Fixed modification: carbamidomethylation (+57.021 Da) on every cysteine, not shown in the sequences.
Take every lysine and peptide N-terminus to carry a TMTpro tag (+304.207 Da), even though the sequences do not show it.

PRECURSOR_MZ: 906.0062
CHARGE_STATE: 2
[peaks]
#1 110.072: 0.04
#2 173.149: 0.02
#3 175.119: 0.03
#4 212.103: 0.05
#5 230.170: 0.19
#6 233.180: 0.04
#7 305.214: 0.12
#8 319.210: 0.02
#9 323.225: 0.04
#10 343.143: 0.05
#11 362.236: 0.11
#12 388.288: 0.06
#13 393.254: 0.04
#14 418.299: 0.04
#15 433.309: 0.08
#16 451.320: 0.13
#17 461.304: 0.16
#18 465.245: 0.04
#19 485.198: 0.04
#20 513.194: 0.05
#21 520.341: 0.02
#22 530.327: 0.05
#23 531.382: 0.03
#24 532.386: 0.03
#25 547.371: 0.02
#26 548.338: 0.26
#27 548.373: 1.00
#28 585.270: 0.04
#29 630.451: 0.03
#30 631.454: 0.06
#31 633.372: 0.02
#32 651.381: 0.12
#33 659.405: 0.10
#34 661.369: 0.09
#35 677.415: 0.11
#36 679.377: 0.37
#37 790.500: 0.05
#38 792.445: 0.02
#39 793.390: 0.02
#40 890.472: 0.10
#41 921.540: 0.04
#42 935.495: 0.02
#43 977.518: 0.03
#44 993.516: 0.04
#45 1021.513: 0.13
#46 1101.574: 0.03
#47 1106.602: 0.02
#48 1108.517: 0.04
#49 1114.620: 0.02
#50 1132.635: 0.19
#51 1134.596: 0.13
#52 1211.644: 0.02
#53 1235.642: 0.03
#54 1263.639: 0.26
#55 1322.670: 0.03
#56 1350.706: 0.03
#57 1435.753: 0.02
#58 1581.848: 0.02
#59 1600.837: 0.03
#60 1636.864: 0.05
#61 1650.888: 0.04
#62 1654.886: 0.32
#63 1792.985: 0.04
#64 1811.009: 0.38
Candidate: GVSMPNMLEPK, 99%
PTMs: only the fixed ones; Molecular formula: C67[13C]14H137N15[15N]4O22S2; Theoretical neutral mass: 1809.9978 Da; Error: +0.0 ppm; Bonds covered: 9 of 10; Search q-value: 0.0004; Protein: Actin-binding LIM protein 1 isoform X1 (ABLIM1, A0A9F5IES7); Protein positions: 670-680; Organism: Python bivittatus; Precursor neutral mass: 1809.998 Da; Order not shown by the fragments: P5-N6
Explained peaks:
int. PN: 212.103
tag ion: 305.214
int. MPN: 343.143
b1: 362.236
a2: 433.309
y1: 451.320
b2: 461.304
a3: 520.341
b3-H2O: 530.327
b3: 548.338
y2: 548.373
int. PNMLE: 585.270
a4: 651.381
y3-H2O: 659.405
b4-H2O: 661.369
y3: 677.415
b4: 679.377
y4: 790.500
b6: 890.472
y5: 921.540
a7: 993.516
b7: 1021.513
a8: 1106.602
y7-H2O: 1114.620
y7: 1132.635
b8: 1134.596
a9: 1235.642
b9: 1263.639
y9: 1350.706
prec: 1811.009

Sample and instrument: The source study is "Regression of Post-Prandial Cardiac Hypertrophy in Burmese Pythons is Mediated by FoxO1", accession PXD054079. Sample organism: Python bivittatus. Digestion: trypsin. Spectrometer: Q Exactive HF-X. Peaks come from MaxQuant's processed lists, in which most multiply charged fragments are given as 1+.